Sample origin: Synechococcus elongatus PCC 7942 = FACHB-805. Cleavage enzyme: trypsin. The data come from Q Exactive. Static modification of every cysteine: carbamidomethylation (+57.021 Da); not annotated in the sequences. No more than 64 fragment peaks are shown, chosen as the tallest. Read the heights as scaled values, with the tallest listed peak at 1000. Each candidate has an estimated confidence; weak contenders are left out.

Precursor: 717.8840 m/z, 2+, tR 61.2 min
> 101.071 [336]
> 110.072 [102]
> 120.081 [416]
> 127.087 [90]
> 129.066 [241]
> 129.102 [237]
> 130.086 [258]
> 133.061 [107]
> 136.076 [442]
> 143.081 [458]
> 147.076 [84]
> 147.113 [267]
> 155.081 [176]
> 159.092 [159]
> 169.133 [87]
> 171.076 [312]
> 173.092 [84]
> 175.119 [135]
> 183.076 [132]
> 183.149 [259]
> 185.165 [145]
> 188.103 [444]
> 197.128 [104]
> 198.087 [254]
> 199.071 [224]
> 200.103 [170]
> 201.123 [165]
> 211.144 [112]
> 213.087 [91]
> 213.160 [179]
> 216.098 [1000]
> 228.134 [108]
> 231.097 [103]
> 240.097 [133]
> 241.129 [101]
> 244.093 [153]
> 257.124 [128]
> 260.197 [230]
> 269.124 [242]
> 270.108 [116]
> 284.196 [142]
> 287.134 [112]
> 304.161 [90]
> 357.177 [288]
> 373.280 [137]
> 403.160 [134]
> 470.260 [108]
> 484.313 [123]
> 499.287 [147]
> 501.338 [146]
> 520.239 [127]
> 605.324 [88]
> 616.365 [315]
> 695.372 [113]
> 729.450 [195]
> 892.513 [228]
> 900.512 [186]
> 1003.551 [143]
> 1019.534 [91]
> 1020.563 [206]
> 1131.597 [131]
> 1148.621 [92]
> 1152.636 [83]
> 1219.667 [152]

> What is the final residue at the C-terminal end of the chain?
K, lysine.

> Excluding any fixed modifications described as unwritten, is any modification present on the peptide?
Modifications to report: none.

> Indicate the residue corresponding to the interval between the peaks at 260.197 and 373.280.
Gap: 113.083 | Match: leucine or isoleucine (L/I) | Residue mass: 113.084

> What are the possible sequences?
NTAQQYLDQLLK
Reliability: 0.99

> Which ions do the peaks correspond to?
{"216.10": "b(2)", "188.10": "a(2)", "136.08": "imm(Y)", "101.07": "imm(Q)", "616.37": "y(5)", "357.18": "int(LDQ)", "147.11": "y(1)", "130.09": "y(1)-NH3", "198.09": "b(2)-H2O", "269.12": "b(3)-H2O", "129.10": "y(1)-H2O", "260.20": "y(2)", "892.51": "y(7)", "199.07": "b(2)-NH3", "1020.56": "y(8)", "729.45": "y(6)", "155.08": "int(TA-H2O)", "200.10": "int(AQ)", "244.09": "int(DQ)", "1219.67": "y(10)", "501.34": "y(4)", "1003.55": "y(8)-NH3", "373.28": "y(3)", "1131.60": "y(9)-NH3", "257.12": "int(QQ)", "520.24": "int(QYLD)", "484.31": "y(4)-NH3", "270.11": "b(3)-NH3", "287.13": "b(3)", "470.26": "int(LDQL)", "1148.62": "y(9)", "173.09": "int(TA)"}

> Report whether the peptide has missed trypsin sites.
No site was missed.